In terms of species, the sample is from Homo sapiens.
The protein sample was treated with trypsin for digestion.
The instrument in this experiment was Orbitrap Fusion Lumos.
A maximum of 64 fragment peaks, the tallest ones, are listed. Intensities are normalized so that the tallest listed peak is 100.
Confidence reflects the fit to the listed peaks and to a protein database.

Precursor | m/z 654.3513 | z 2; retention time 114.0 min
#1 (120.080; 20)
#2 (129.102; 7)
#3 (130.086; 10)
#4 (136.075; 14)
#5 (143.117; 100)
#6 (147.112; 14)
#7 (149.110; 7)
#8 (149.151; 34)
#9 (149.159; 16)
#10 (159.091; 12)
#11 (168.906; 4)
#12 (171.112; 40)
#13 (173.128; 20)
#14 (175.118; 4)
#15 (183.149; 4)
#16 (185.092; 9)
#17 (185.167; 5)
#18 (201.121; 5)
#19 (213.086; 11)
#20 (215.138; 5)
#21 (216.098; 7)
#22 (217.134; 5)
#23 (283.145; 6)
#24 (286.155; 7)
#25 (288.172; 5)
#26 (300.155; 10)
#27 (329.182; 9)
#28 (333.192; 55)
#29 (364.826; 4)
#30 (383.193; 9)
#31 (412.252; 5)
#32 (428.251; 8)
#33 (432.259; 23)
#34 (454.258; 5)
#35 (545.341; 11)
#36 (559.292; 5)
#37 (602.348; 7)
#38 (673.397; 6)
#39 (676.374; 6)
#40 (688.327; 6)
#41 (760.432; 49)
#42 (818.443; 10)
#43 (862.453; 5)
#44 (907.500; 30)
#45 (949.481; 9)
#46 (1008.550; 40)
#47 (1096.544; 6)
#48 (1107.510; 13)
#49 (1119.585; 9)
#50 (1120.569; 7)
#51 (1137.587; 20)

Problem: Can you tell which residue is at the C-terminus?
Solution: K = lysine.

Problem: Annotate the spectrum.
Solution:
* 143.117 = a2+
* 333.192 = y2+
* 760.432 = y6+
* 171.112 = b2+
* 1008.550 = y8+
* 907.500 = y7+
* 432.259 = y3+
* 1137.587 = y9+
* 120.080 = F immonium
* 147.112 = y1+
* 159.091 = W immonium
* 545.341 = y4+
* 300.155 = b3+
* 130.086 = y1-NH3+
* 1119.585 = y9-H2O+
* 329.182 = int(SQL)
* 383.193 = b4-H2O+
* 428.251 = int(SQLV)
* 1120.569 = y9-NH3+
* 286.155 = int(VW)
* 216.098 = int(SQ)
* 129.102 = y1-H2O+
* 673.397 = y5+
* 454.258 = y7++

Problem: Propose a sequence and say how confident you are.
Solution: GLETFSQLVWK (confident, 99%)

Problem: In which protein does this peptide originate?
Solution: Beta-hexosaminidase subunit alpha (HEXA, P06865), residues 138 to 148.

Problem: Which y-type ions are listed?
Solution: y1, y2, y3, y4, y5, y6, y7, y8 and y9.